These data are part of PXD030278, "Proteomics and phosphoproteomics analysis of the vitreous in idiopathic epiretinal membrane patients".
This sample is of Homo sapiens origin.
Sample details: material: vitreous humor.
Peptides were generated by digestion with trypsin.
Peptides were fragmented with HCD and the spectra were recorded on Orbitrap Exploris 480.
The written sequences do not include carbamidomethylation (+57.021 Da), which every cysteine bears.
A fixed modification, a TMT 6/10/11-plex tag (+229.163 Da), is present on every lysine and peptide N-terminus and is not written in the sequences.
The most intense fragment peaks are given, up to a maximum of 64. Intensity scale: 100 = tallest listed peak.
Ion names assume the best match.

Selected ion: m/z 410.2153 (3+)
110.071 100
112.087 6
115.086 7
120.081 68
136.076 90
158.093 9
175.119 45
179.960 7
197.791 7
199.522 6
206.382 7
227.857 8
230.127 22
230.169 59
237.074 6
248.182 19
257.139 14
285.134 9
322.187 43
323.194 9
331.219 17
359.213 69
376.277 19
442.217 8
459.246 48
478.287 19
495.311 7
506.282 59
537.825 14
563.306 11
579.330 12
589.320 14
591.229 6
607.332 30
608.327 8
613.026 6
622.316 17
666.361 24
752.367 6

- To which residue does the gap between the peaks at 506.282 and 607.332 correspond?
  For a gap of 101.050, the match is threonine (T), with residue mass 101.048.

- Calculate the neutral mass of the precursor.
  Mass (neutral) 1227.624 Da, computed as (m/z − 1.00728) × 3.

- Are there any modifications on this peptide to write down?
  No.

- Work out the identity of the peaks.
  imm H	110.07
imm R-NH3	112.09
imm F	120.08
imm Y	136.08
y1-NH3	158.09
y1	175.12
y3(2+)	230.13
whole tag	230.17
internal HF-CO	257.14
internal HF	285.13
y2	322.19
a1	331.22
b1	359.21
y3-NH3	442.22
y3	459.25
a2	478.29
b2	506.28
a3	579.33
b3-H2O	589.32
b3	607.33
y4	622.32

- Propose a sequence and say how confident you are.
  EFTYHFR, confident, 99%

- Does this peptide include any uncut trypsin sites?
  The peptide contains none.